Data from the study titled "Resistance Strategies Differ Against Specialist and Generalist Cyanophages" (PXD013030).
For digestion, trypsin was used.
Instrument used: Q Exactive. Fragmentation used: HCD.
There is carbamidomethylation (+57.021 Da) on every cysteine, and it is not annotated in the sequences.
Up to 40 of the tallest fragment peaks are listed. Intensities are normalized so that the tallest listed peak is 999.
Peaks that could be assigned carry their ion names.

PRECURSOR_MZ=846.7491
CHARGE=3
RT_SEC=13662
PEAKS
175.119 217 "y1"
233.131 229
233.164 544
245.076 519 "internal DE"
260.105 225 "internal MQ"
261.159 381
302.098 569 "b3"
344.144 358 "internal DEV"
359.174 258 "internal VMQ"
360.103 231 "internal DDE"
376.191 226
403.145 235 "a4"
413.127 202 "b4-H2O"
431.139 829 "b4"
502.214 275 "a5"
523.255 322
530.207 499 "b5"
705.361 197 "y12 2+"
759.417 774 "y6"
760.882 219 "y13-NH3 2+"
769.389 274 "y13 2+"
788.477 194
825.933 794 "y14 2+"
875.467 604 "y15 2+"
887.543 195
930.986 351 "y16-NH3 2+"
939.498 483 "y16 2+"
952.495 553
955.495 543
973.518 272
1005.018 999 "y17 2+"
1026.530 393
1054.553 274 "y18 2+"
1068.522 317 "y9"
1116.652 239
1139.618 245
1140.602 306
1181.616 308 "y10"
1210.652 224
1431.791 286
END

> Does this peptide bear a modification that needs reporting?
Yes, record oxidation on M19.

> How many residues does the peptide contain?
Its length is 22 residues.

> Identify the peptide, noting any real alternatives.
ADDEVMQVLQEVIDGHPIM[+15.9949]LNR, 0.99

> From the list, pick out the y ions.
y1, y6, y9, y10, y12, y13, y14, y15, y16, y17 and y18.

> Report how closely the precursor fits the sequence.
Calculation gives m/z 846.7491, hence an error of 0.0 ppm.